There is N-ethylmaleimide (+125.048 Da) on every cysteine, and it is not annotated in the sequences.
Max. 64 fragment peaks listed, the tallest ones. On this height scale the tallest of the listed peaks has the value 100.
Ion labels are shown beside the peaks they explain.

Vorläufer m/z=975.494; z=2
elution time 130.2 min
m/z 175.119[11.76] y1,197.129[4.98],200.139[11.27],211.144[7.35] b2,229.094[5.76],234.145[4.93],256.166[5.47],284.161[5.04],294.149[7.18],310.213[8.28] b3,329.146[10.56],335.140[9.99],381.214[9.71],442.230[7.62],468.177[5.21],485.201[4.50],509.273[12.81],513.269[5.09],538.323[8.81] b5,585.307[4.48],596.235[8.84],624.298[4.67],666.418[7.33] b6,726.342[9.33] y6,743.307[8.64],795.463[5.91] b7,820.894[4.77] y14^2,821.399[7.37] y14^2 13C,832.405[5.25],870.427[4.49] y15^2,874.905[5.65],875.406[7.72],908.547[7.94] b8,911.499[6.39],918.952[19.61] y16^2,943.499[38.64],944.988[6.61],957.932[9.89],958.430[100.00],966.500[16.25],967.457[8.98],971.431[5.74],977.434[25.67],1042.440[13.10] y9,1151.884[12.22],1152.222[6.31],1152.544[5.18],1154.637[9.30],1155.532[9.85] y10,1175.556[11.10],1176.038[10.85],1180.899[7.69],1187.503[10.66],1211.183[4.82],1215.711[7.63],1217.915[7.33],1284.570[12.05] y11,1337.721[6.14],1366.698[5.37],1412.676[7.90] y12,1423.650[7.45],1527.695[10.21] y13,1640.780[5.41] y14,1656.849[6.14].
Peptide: LPVLDKEINSDSTEFSR (99%)
Mods: none
Formula: C84H136N22O31
Share of listed intensity explained: 25%
Cleavages seen: 10 of 16
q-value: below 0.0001
Species: Drosophila melanogaster

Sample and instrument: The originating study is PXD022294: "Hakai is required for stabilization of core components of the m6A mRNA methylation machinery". The origin of the sample is Drosophila melanogaster. Recorded for this sample: strain: S2R+; material: cells; genotype: control knockdown (lacZ dsRNA). The peptides come from proteins digested with trypsin. Fragmentation was carried out by HCD, with Q Exactive Plus as the instrument.